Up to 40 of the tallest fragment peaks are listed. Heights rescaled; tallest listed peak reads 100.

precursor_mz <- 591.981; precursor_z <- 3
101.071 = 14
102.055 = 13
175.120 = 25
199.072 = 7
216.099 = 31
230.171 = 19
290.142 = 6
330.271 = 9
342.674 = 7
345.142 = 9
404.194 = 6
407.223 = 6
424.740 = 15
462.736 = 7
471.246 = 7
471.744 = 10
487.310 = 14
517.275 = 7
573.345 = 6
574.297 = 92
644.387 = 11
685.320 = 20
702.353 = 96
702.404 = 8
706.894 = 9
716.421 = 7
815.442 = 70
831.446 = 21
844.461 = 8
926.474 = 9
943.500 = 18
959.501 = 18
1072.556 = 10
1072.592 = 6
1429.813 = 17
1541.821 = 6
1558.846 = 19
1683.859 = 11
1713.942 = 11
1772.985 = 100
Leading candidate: TNEK(+229.16)EQLQGLNDR
Chance of being right: 0.99
Mods: a TMT 6/10/11-plex tag on K4 | Calculated mass: 1772.9220 Da | Intensity explained: 72% | Bonds covered: 10 of 12 | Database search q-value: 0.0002 | From protein: Alpha-internexin (Ina, P46660) | Location: 92-104 | Measured neutral mass: 1772.921 Da | Residues whose order the peaks leave open: T1-N2, N11-D12
Matched peaks:
101.071 = 14 imm(Q)
102.055 = 13 imm(E)
175.120 = 25 y1
199.072 = 7 b2-NH3
216.099 = 31 b2
230.171 = 19 intact tag
290.142 = 6 ?
330.271 = 9 ?
342.674 = 7 y6-H2O++
345.142 = 9 b3
404.194 = 6 y3
407.223 = 6 b5-H2O++
424.740 = 15 ?
462.736 = 7 ?
471.246 = 7 b6-H2O++
471.744 = 10 b6-NH3++
487.310 = 14 int EK(+229.16)
517.275 = 7 y4
573.345 = 6 ?
574.297 = 92 y5
644.387 = 11 ?
685.320 = 20 ?
702.353 = 96 y6
702.404 = 8 b4
706.894 = 9 y10-NH3++
716.421 = 7 ?
815.442 = 70 y7
831.446 = 21 b5
844.461 = 8 ?
926.474 = 9 y8-NH3
943.500 = 18 y8
959.501 = 18 b6
1072.556 = 10 ?
1072.592 = 6 b7
1429.813 = 17 y10
1541.821 = 6 y11-NH3
1558.846 = 19 y11
1683.859 = 11 ?
1713.942 = 11 ?
1772.985 = 100 ?

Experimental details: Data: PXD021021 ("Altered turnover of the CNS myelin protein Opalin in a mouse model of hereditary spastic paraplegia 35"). The specimen is from Mus musculus. Conditions of this sample: material: brain myelin; mixed conditions: wild type and FA2H knockout at 6, 13 and 17 months. Enzyme: trypsin. Instrument | LTQ Orbitrap Velos. Fragments with a clear isotope pattern were recalculated as singly charged ions.